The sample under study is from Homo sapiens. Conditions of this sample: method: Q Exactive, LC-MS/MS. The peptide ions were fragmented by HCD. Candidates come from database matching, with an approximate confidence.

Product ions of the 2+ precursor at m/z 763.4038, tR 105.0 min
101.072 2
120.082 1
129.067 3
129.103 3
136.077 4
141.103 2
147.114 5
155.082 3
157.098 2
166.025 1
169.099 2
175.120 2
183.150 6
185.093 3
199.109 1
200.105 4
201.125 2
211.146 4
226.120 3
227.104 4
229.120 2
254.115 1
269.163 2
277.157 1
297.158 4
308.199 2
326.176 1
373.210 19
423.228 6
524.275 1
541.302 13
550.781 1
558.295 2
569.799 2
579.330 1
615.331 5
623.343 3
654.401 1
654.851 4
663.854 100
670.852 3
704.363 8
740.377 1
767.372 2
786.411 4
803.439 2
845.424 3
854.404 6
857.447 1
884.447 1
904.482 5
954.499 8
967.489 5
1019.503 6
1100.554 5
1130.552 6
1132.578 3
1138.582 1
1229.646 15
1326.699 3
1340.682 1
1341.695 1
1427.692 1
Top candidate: AGAPPLDTVYPAPEK [99%]
Molecular formula: C70H108N16O22 | Precursor error: +7.0 ppm | Explained intensity: 80% | Bonds covered: 10 of 14 | From protein: Protein transport protein Sec16A (SEC16A, O15027) | Species: Homo sapiens | Observed mass: 1524.793 Da | Order not fixed by the main ion series: A1-G2, P5-L6, P11-A12, P13-E14
Matched peaks:
663.85,y12++
373.21,y3
1229.65,y11
541.30,y5
704.36,y6
183.15,internal-PL-CO
1019.50,y9
423.23,internal-PPLD
967.49,b10-H2O
147.11,y1
615.33,y11++
904.48,y8
786.41,y7-NH3
211.15,internal-PL
297.16,b4
136.08,Imm-Y
227.10,internal-PE
200.11,b3
654.85,y12-H2O++
1326.70,y12
129.07,b2
623.34,internal-PPLDTV
129.10,y1-H2O
226.12,internal-GAP
201.13,internal-TV
169.10,internal-AP
141.10,internal-AP-CO
308.20,internal-PPL
101.07,a2
803.44,y7
269.16,a4
558.30,y10-NH3++
229.12,internal-LD
524.28,y5-NH3
199.11,internal-PE-CO